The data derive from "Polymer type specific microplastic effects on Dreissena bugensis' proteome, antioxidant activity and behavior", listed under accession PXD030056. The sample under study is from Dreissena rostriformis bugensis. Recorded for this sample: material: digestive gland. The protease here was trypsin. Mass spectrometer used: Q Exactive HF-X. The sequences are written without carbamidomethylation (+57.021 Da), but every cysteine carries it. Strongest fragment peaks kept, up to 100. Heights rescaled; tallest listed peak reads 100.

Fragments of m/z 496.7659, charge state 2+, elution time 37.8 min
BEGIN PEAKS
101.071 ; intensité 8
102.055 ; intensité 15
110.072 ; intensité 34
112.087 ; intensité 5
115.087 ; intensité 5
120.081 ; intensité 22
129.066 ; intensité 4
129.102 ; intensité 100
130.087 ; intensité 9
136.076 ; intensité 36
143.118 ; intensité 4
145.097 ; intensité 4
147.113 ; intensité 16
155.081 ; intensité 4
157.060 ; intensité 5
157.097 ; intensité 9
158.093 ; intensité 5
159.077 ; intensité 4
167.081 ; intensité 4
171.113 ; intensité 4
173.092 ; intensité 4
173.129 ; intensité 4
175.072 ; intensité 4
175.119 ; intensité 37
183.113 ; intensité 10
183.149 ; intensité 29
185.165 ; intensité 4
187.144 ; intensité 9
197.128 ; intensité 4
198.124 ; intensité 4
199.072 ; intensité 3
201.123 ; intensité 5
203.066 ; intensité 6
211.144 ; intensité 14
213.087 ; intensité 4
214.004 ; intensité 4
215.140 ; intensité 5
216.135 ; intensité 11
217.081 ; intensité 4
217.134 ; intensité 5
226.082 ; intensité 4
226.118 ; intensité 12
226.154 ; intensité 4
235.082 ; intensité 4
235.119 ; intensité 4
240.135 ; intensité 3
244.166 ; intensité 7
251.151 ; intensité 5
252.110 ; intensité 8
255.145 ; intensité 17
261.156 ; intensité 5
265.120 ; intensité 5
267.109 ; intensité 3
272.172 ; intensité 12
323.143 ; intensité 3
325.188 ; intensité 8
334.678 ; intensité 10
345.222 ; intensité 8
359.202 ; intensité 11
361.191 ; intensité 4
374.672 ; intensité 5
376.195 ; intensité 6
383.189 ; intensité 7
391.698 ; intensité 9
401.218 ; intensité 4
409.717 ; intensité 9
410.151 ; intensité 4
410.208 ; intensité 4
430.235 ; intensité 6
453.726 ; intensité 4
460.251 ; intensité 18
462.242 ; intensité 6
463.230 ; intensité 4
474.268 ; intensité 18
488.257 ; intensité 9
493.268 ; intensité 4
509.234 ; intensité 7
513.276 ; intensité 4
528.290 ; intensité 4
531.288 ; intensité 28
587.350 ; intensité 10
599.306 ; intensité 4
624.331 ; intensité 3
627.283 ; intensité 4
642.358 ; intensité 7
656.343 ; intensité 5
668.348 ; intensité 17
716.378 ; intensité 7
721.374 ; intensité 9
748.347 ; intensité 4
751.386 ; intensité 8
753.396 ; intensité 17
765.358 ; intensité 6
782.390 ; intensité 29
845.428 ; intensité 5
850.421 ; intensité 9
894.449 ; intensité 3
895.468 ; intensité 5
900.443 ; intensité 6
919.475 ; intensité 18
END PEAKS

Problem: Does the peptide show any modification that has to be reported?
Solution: No, none.

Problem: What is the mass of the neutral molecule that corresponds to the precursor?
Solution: The expression (m/z − 1.00728) × 2 evaluates to 991.517 Da.

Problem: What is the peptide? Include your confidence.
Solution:
- PINHATPSR 0.95

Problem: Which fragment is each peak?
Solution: immonium H (110.072), immonium R-NH3 (112.087), y1-NH3 (158.093), y1 (175.119), a2 (183.149), b2 (211.144), int. NHA (323.143), b3 (325.188), y6²⁺ (334.678), y3 (359.202), y7-NH3²⁺ (383.189), y7²⁺ (391.698), b8²⁺ (409.717), y4 (460.251), b4 (462.242), prec-NH3²⁺ (488.257), y5-H2O (513.276), y5 (531.288), y6 (668.348), y7-NH3 (765.358), y7 (782.390), y8 (895.468)

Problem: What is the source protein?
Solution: formyltetrahydrofolate dehydrogenase (DPMN_000340, A0A9D4RPE9, Dreissena polymorpha), residues 823 to 831.

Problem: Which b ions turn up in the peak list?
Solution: b2, b3, b4 and b8.